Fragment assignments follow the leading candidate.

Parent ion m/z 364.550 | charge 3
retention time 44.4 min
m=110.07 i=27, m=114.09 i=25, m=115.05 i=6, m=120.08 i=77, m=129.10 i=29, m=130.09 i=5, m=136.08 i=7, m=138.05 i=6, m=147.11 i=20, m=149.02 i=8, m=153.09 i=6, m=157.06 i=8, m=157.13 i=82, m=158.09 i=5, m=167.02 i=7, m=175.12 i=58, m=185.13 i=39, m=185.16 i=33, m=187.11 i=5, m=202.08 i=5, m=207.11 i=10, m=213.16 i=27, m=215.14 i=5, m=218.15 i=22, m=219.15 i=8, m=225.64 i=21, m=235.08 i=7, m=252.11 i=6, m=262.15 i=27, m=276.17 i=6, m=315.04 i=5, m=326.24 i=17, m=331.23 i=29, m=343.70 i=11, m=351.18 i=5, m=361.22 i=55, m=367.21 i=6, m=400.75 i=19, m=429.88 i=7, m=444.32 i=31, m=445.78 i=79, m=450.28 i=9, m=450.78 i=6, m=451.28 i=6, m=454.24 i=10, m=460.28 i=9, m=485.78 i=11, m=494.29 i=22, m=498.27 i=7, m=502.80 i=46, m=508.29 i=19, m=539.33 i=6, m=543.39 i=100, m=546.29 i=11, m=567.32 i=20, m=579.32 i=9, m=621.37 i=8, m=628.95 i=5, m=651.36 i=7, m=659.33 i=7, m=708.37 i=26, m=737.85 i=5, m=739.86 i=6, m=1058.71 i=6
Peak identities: 445.78 y7++, 120.08 imm F, 175.12 y1, 361.22 y3, 502.80 y8++, 262.15 y2, 494.29 y8-NH3++, 567.32 b5-NH3, 508.29 y4, 454.24 b4-NH3, 621.37 y5, 202.08 b2, 158.09 y1-NH3
Assignment: SNLRLFVSR, 0.99
Formula: C48H82N16O13 | Calculated monoisotopic mass: 1090.6247 Da | Bond coverage: 7 of 8 | From protein: Early estrogen-induced gene 1 protein (EEIG1, Q5T9C2) | Location: 348-356 | Species: Homo sapiens | Neutral mass: 1090.628 Da | Order not fixed by the main ion series: L3-R4

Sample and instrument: The sample was taken from Homo sapiens. Fragmentation was done with HCD.